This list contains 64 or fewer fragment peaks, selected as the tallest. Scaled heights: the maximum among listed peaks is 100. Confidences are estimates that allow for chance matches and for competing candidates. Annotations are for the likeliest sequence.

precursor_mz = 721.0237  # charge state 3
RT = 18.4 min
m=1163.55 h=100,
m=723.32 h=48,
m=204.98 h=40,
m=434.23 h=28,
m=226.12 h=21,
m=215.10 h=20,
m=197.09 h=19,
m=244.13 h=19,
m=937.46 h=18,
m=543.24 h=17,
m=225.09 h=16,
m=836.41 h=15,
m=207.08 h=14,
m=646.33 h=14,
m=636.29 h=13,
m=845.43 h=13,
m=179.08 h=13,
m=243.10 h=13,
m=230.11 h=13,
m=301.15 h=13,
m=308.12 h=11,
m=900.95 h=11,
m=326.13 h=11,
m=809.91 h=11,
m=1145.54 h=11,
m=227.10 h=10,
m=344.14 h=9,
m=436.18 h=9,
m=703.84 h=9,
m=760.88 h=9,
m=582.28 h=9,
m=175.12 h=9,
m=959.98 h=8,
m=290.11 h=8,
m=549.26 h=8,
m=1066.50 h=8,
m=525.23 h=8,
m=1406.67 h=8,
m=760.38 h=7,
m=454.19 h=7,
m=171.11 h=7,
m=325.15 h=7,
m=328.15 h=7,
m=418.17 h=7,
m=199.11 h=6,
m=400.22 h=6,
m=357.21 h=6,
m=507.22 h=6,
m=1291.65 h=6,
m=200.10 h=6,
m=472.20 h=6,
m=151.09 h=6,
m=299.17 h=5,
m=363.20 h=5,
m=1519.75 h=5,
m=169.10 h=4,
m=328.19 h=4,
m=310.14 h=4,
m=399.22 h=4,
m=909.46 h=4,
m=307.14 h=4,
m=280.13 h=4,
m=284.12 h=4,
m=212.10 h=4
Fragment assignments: {"1163.55": "y11+", "723.32": "y7+", "434.23": "y4+", "215.10": "a2+", "244.13": "DK internal", "937.46": "y9+", "543.24": "b5+", "225.09": "b2-H2O+", "836.41": "y8+", "646.33": "y12++", "636.29": "y6+", "845.43": "y16++", "243.10": "b2+", "230.11": "TQ internal", "301.15": "ATQ internal", "900.95": "y17-NH3++", "326.13": "b3-H2O+", "809.91": "y15++", "1145.54": "y11-H2O+", "227.10": "PE internal", "344.14": "b3+", "703.84": "y13++", "760.88": "y14++ isotope", "582.28": "y11++", "175.12": "y1+", "959.98": "y18++", "549.26": "y5+", "1066.50": "y10+", "525.23": "b5-H2O+", "1406.67": "y13+", "760.38": "y14++", "454.19": "b4-H2O+", "171.11": "AV internal", "328.15": "PET internal", "199.11": "PE-CO internal", "400.22": "TQAV internal", "357.21": "LDK internal", "1291.65": "y12+", "200.10": "QA internal", "472.20": "b4+", "299.17": "QAV internal", "363.20": "y3+", "1519.75": "y14+", "328.19": "VLD internal", "310.14": "y6-NH3++", "399.22": "AVLD internal", "909.46": "y17++", "212.10": "TQ-H2O internal"}
Hits: {"[Acetyl]-EATQAVLDKPETLSSDASTR": "medium, 80%"}

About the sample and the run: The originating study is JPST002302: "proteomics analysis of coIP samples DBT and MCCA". The biological source of the sample is Mus musculus. Conditions of this sample: genotype: wild type; treatment: anti-DBT antibody pull-down. Digestion was done with trypsin. Peptides were fragmented with HCD and the spectra were recorded on Q Exactive.